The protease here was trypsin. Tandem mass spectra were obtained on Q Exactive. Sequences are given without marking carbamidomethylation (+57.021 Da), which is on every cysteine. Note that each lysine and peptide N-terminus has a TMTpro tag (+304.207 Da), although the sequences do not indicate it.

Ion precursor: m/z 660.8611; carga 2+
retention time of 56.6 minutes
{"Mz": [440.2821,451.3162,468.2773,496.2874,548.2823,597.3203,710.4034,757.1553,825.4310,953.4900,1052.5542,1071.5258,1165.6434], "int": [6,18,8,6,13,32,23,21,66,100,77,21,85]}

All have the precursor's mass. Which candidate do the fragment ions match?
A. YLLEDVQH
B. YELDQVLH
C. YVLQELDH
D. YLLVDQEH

Choice B, YELDQVLH. Looking at matched b and y ions, we get 2 for A, 8 for B, 2 for C and 2 for D.

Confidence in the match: 99%
Peak identities: {"a1": 440.2821, "b1": 468.2773, "y4": 496.2874, "b2": 597.3203, "b3": 710.4034, "b4": 825.4310, "b5": 953.4900, "b6": 1052.5542, "b7": 1165.6434}